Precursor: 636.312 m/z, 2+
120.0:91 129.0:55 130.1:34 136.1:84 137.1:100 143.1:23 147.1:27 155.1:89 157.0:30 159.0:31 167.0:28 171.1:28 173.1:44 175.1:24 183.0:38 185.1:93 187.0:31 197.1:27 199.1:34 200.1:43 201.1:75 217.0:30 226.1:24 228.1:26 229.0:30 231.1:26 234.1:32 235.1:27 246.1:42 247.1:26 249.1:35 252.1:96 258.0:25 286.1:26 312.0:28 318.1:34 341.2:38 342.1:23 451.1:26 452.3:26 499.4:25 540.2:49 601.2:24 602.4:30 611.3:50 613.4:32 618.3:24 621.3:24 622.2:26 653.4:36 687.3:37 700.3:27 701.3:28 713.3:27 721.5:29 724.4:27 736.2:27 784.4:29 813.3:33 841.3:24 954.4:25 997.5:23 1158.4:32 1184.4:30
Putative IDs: {"ISEEC[Carbamidomethyl]IAQWK[Label:13C(6)15N(2)]": 0.99}
Molecular formula: C49[13C]6H86N12[15N]2O18S | Explained intensity: 28% | Bonds covered: 7 of 9 | Protein match: Tyrosine--tRNA ligase, cytoplasmic (YARS1, P54577) | Location: 497-506 | Species: Homo sapiens | Order taken from the database: A7-Q8
What each peak is: 137.1 = y1-H2O; 155.1 = y1; 159.0 = imm(W); 173.1 = a2; 183.0 = b2-H2O; 201.1 = b2; 312.0 = b3-H2O; 341.2 = y2; 451.1 = y3-H2O; 452.3 = y3-NH3; 540.2 = y4; 601.2 = b5-H2O; 653.4 = y5; 813.3 = y6; 1158.4 = y9

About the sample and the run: Species of origin: Homo sapiens. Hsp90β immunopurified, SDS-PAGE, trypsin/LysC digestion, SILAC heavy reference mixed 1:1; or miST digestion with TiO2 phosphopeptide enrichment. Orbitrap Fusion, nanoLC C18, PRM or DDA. Data were collected on Orbitrap Fusion. Fragment m/z values are accurate only to about 0.5.